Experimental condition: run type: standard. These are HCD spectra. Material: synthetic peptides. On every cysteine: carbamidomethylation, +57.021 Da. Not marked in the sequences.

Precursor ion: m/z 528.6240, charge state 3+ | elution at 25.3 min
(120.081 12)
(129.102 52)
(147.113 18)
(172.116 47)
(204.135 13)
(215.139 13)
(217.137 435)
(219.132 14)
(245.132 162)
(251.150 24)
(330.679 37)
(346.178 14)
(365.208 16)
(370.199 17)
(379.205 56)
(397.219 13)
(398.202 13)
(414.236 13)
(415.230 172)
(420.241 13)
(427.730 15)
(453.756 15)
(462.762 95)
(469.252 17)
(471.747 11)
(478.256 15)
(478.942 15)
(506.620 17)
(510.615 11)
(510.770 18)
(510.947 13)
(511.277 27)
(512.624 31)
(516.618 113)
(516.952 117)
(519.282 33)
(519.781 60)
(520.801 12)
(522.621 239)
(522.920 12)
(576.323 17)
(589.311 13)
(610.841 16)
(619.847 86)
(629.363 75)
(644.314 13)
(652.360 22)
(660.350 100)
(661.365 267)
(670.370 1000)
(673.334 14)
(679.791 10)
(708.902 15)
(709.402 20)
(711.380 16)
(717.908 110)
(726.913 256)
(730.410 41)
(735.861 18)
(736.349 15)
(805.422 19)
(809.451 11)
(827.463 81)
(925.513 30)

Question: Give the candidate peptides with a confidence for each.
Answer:
* MLTSRAPPTTLPNGK 0.99

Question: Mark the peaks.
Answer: 670.370 is y13^2+, 217.137 is a2, 661.365 is y13-18^2+, 726.913 is y14^2+, 522.621 is p-18^3+, 415.230 is y4, 245.132 is b2, 717.908 is y14-18^2+, 660.350 is b6, 462.762 is y9^2+, 619.847 is y12^2+, 827.463 is y8, 629.363 is y6, 379.205 is b7^2+, 129.102 is y1-18, 730.410 is y7, 330.679 is b6^2+, 147.113 is y1, 370.199 is b7-18^2+, 469.252 is b9-18^2+, 610.841 is y12-18^2+, 427.730 is b8^2+, 478.256 is b9^2+, 453.756 is y9-18^2+, 346.178 is b3, 397.219 is y4-18, 215.139 is LT internal, 414.236 is y8^2+, 398.202 is y4-17, 204.135 is y2, 589.311 is b5, 809.451 is y8-18